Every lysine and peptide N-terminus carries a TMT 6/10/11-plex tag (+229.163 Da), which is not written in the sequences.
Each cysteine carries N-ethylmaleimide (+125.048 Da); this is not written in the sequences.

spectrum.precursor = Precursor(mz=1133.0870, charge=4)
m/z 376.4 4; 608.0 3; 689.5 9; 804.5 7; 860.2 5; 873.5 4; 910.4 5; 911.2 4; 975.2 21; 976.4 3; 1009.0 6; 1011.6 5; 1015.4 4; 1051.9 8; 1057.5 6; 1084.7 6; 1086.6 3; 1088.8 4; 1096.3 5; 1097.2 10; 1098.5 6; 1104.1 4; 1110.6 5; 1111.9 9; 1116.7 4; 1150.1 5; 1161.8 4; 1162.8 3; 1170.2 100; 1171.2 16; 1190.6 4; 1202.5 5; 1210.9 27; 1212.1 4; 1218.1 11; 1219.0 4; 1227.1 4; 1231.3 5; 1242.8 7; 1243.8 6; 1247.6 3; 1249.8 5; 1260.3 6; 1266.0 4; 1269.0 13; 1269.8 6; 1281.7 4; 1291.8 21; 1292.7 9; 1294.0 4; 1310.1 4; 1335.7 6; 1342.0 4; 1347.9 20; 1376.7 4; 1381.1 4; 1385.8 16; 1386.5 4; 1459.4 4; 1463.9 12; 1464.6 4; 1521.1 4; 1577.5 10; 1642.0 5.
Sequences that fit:
1. FTYSEKYPDETPLYEIFSQENLEDNDVSDILK (prob. 0.90)
Modified residues: only the fixed ones | Molecular formula: C197[13C]12H313N40[15N]3O68 | Error: +11.5 ppm | Matched intensity: 21% | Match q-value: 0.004 | Precursor neutral mass: 4528.319 Da
Interpreted peaks:
m/z 376.4 4 y1; 608.0 3 b6^2; 689.5 9 b7^2; 804.5 7 y5; 860.2 5 ?; 873.5 4 ?; 910.4 5 b11^2; 911.2 4 ?; 975.2 21 ?; 976.4 3 ?; 1009.0 6 ?; 1011.6 5 ?; 1015.4 4 ?; 1051.9 8 ?; 1057.5 6 ?; 1084.7 6 ?; 1086.6 3 ?; 1088.8 4 ?; 1096.3 5 ?; 1097.2 10 b14^2; 1098.5 6 ?; 1104.1 4 ?; 1110.6 5 ?; 1111.9 9 ?; 1116.7 4 ?; 1150.1 5 ?; 1161.8 4 b15^2; 1162.8 3 ?; 1170.2 100 ?; 1171.2 16 ?; 1190.6 4 ?; 1202.5 5 ?; 1210.9 27 ?; 1212.1 4 ?; 1218.1 11 b16^2; 1219.0 4 ?; 1227.1 4 ?; 1231.3 5 ?; 1242.8 7 ?; 1243.8 6 ?; 1247.6 3 y9; 1249.8 5 ?; 1260.3 6 ?; 1266.0 4 ?; 1269.0 13 ?; 1269.8 6 ?; 1281.7 4 ?; 1291.8 21 b17^2; 1292.7 9 ?; 1294.0 4 ?; 1310.1 4 ?; 1335.7 6 ?; 1342.0 4 ?; 1347.9 20 ?; 1376.7 4 y10; 1381.1 4 ?; 1385.8 16 ?; 1386.5 4 ?; 1459.4 4 ?; 1463.9 12 b20^2; 1464.6 4 ?; 1521.1 4 ?; 1577.5 10 b22^2; 1642.0 5 b23^2.

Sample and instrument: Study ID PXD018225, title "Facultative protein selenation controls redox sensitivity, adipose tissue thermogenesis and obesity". Source species: Mus musculus. Proteins were digested with trypsin. The mass spectrometer used was LTQ Orbitrap Velos, with CID as the fragmentation method. Expect fragment mass errors of up to 0.5 m/z.